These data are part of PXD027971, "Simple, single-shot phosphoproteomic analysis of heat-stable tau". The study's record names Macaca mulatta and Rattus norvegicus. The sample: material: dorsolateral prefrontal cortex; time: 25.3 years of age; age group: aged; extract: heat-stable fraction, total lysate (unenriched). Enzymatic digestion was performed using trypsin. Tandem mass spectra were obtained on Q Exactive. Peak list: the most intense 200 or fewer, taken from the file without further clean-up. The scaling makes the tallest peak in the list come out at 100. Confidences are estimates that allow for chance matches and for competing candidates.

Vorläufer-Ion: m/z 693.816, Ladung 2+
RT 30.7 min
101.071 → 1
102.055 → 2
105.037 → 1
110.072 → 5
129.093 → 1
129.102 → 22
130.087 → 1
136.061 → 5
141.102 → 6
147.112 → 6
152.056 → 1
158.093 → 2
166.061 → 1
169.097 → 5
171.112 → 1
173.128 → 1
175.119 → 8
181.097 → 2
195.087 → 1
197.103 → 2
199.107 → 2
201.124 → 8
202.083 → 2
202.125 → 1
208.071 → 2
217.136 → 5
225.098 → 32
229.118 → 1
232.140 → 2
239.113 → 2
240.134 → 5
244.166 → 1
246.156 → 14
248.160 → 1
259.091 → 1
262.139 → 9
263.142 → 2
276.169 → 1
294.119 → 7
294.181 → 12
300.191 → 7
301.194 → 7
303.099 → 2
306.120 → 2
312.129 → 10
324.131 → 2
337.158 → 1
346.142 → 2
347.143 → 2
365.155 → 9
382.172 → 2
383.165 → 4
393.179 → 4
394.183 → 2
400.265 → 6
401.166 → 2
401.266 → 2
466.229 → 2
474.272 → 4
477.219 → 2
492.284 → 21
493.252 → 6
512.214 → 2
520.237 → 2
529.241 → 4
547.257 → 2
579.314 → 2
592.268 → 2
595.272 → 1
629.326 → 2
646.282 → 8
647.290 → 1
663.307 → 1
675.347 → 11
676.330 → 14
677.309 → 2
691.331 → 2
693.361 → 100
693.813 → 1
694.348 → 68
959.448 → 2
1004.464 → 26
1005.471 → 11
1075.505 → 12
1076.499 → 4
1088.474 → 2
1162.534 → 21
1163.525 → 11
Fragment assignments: imm(E) 102.055; imm(H) 110.072; internal AP-CO 141.102; y1-NH3 158.093; internal AP 169.097; y1 175.119; a2 197.103; internal EV-CO 201.124; internal EV-CO M+1 202.125; b2 225.098; internal EV 229.118; y2 246.156; b3-H2O 294.119; b3 312.129; b4-H2O 365.155; b4 383.165; y6 592.268; y7 691.331; precursor^2 693.813; y10 1004.464; y10 M+1 1005.471; y11 1075.505; y11 M+1 1076.499; y12 1162.534
Suggested sequence: SHSAPSEVGSSDAR
Estimated probability: 0.99
Also possible: none
PTMs: none
Chemical formula: C54H87N19O24
Precursor neutral mass: 1385.617 Da
Order taken from the database: S1-H2, P5-E7, G9-D12